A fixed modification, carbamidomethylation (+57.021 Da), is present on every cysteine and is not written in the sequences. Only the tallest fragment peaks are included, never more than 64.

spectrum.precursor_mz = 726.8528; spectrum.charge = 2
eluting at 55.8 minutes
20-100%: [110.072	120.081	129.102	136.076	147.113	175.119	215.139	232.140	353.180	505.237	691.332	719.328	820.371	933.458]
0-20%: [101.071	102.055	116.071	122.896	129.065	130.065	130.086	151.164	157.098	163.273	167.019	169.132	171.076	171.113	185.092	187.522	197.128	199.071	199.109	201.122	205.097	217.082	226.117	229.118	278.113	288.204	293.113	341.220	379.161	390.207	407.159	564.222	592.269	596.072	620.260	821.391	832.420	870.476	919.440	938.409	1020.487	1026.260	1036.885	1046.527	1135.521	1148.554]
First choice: FGLDTVEVSDNTR (high)
Elemental formula: C61H97N17O24
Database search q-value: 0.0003
Precursor neutral mass: 1451.691 Da
Order not shown by the fragments: F1-G2, N11-T12
Fragment assignments: Imm-E = 102.055 | Imm-F = 120.081 | y1 = 175.119 | b2 = 205.097 | y3 = 390.207 | y4 = 505.237 | y5 = 592.269 | y6 = 691.332 | y7 = 820.371 | y8 = 919.440 | y9 = 1020.487 | y10 = 1135.521

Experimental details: The digest was prepared with trypsin. Data were collected with HCD fragmentation on Q Exactive.